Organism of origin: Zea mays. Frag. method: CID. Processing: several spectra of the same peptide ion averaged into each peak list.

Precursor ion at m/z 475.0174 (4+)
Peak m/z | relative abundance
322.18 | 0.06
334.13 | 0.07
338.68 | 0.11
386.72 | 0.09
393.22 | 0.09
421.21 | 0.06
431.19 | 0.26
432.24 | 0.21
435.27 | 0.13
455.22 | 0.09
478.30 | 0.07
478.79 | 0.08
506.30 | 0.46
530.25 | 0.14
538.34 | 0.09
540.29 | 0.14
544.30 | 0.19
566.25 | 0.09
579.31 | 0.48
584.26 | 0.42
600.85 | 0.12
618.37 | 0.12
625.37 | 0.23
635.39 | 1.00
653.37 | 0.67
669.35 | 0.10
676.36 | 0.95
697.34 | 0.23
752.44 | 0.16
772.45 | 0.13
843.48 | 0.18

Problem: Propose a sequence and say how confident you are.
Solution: KDGPGELLMLAHPLHLR (0.99)

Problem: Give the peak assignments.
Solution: 635.39 [y5], 584.26 [b6], 697.34 [b7], 544.30 [y9²⁺], 843.48 [y7], 772.45 [y6], 600.85 [y10²⁺], 618.37 [y5-NH3], 669.35 [a7], 538.34 [y4], 455.22 [b5], 566.25 [b6-H2O], 386.72 [y6²⁺], 478.79 [y8²⁺], 322.18 [internal LAH]

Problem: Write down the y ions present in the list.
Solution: y4, y5, y6, y7, y8, y9 and y10.